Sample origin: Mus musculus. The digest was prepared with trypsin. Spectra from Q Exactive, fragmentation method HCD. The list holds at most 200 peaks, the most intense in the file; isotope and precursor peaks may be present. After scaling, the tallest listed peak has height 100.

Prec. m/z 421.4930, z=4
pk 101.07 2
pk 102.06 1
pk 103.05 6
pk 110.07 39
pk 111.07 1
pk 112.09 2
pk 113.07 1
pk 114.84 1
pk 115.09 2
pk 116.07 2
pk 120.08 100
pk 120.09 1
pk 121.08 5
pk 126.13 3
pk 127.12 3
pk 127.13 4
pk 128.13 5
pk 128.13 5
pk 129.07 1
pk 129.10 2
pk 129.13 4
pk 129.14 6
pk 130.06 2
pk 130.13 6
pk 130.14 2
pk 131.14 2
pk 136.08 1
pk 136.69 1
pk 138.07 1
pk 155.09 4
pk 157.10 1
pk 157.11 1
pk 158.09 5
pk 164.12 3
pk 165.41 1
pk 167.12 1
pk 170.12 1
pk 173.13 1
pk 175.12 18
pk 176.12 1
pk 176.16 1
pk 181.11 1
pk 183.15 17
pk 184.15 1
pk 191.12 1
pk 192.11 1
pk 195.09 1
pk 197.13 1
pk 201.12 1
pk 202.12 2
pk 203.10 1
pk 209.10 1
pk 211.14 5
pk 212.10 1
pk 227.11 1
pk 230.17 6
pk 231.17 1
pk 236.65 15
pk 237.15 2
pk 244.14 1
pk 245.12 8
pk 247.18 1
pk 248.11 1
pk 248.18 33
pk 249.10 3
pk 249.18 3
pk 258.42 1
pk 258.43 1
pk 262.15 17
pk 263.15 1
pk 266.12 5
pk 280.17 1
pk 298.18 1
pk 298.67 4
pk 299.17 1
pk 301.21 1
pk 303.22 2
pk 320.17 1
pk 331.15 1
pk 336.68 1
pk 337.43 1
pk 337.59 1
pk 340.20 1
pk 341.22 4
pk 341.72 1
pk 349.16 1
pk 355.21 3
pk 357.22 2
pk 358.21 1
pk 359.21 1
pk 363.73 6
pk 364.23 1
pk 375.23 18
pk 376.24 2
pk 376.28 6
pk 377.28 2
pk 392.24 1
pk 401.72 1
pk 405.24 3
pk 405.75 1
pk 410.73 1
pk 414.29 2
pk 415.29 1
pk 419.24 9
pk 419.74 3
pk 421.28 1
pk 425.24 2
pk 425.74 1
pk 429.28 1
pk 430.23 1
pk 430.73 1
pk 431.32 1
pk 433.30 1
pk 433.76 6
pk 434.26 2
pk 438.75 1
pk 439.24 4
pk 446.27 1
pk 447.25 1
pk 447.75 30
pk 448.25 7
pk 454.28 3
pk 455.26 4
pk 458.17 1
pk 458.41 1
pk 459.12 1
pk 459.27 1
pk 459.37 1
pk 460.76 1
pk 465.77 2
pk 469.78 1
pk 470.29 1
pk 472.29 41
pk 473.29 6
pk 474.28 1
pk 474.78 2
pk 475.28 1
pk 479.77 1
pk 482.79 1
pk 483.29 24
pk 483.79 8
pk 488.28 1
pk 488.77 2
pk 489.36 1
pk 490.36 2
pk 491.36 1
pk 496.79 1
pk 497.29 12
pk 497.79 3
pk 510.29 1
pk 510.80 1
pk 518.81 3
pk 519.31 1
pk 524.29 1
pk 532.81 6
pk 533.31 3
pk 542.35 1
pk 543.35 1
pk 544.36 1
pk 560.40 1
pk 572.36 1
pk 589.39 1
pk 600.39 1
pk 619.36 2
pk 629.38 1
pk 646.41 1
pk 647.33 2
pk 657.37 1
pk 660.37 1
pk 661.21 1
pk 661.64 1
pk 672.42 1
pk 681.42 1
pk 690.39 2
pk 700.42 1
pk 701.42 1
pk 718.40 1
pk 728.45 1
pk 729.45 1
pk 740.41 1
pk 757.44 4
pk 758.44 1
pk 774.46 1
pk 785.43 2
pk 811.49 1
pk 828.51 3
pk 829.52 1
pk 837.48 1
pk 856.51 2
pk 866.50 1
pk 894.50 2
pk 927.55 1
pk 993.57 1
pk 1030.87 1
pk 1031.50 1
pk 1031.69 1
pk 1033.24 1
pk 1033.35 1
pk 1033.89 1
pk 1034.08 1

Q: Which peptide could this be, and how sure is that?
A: (+229.16)-HQTLQGVAFPISR
ID confidence: high

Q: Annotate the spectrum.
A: [(175.12, "y1"), (262.15, "y2"), (375.23, "y3"), (472.29, "y4"), (236.65, "y4^2"), (619.36, "y5"), (690.39, "y6"), (298.67, "b3^2"), (355.21, "b4^2"), (837.48, "b5"), (419.24, "b5^2"), (894.50, "b6"), (447.75, "b6^2"), (993.57, "b7"), (497.29, "b7^2"), (532.81, "b8^2"), (157.11, "y1-18"), (158.09, "y1-17"), (244.14, "y2-18"), (245.12, "y2-17"), (357.22, "y3-18"), (358.21, "y3-17"), (454.28, "y4-18"), (455.26, "y4-17"), (410.73, "b5-17^2"), (438.75, "b6-18^2"), (439.24, "b6-17^2"), (488.28, "b7-18^2"), (488.77, "b7-17^2"), (524.29, "b8-17^2"), (866.50, "a6"), (129.10, "int(GV-28)"), (157.10, "int(GV)"), (173.13, "int(IS-28)"), (183.15, "int(PI-28)"), (201.12, "int(IS)"), (211.14, "int(PI)"), (280.17, "int(PIS-18)"), (298.18, "int(PIS)"), (299.17, "int(LQG)"), (101.07, "immonium Q"), (110.07, "immonium H"), (112.09, "immonium R-17"), (120.08, "immonium F"), (230.17, "whole tag"), (126.13, "reporter"), (127.12, "reporter"), (127.13, "reporter"), (128.13, "reporter"), (128.13, "reporter"), (129.13, "reporter"), (129.14, "reporter"), (130.13, "reporter"), (130.14, "reporter"), (131.14, "reporter"), (111.07, "immonium H+i"), (121.08, "immonium F+i"), (176.12, "y1+i"), (184.15, "int(PI-28)+i"), (231.17, "whole tag+i"), (237.15, "y4^2+i"), (263.15, "y2+i"), (359.21, "y3-17+i"), (376.24, "y3+i"), (419.74, "b5^2+i"), (448.25, "b6^2+i"), (473.29, "y4+i"), (497.79, "b7^2+i"), (533.31, "b8^2+i")]